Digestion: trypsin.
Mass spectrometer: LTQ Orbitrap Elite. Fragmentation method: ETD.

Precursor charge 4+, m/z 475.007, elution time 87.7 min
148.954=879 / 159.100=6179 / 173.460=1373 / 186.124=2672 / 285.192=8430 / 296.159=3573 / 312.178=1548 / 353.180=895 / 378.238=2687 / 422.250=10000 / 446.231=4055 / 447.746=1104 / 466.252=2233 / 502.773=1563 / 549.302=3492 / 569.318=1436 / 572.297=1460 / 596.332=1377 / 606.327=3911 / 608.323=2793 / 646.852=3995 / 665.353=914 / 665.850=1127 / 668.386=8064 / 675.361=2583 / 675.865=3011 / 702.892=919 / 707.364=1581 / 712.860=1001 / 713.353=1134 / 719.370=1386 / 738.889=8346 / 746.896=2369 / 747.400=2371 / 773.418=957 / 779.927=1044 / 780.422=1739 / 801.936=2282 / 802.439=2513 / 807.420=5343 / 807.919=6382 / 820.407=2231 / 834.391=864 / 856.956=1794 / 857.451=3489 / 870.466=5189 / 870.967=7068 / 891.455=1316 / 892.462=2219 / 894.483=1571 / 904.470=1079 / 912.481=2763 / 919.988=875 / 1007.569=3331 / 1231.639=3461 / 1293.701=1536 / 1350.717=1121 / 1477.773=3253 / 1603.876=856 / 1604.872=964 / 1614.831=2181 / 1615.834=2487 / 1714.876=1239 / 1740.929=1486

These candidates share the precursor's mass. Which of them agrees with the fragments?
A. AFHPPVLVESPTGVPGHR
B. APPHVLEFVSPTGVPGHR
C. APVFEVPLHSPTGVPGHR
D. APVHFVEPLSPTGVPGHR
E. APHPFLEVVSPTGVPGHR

The answer is APVHFVEPLSPTGVPGHR, option D. How many c and z ions match? 15 for A, 18 for B, 19 for C, 27 for D and 17 for E.

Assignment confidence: 99%
Peak annotations:
312.178,y2
466.252,y4
159.100,z1
296.159,z2
353.180,z3
549.302,z5
606.327,z6
707.364,z7
891.455,z9
446.231,z9(2+)
502.773,z10(2+)
665.353,z13(2+)
738.889,z14(2+)
807.420,z15(2+)
856.956,z16(2+)
186.124,c2
285.192,c3
422.250,c4
569.318,c5
668.386,c6
894.483,c8
447.746,c8(2+)
1007.569,c9
596.332,c11(2+)
646.852,c12(2+)
675.361,c13(2+)
773.418,c15(2+)
801.936,c16(2+)
870.466,c17(2+)
892.462,z9+1
1231.639,z12+1
1477.773,z14+1
1614.831,z15+1
665.850,z13(2+) 13C
675.865,c13(2+) 13C
802.439,c16(2+) 13C
807.919,z15(2+) 13C
857.451,z16(2+) 13C
870.967,c17(2+) 13C
1615.834,z15+1 13C